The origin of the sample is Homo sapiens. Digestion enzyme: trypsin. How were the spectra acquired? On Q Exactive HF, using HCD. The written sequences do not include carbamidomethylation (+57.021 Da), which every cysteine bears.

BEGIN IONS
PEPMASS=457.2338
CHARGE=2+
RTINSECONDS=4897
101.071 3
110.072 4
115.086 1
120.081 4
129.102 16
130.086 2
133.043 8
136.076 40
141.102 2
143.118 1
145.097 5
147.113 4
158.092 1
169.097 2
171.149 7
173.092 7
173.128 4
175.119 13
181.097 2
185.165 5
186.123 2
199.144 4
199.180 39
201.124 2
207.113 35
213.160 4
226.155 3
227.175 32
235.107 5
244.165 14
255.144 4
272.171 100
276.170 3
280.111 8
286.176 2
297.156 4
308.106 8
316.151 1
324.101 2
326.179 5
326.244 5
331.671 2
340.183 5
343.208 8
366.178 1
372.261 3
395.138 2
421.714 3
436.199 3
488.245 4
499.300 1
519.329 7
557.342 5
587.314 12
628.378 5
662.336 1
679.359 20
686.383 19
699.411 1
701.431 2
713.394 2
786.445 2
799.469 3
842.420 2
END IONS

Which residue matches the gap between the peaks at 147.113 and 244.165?
The difference is 97.052, which corresponds to proline (P), residue mass 97.053.

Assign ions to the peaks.
y1 = 147.113; y2 = 244.165; y3 = 372.261; y4 = 519.329; y5 = 679.359; y5++ = 340.183; y6 = 842.420; y6++ = 421.714; b2 = 235.107; b3 = 395.138; y1-H2O = 129.102; y1-NH3 = 130.086; y2-H2O = 226.155; y5-NH3 = 662.336; y5-NH3++ = 331.671; a2 = 207.113; internal-CFK = 436.199; immonium F = 120.081; immonium C(cam) = 133.043; immonium Y = 136.076

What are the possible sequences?
AYCFKPK
Confidence: high, 99%
Also possible: -

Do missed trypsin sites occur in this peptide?
It has none.

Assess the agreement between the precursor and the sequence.
Compared with the calculated m/z (457.2337), the error amounts to +0.3 ppm.

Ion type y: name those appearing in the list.
y1, y2, y3, y4, y5 and y6.

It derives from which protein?
Versican core protein (VCAN, P13611), residues 343 to 349.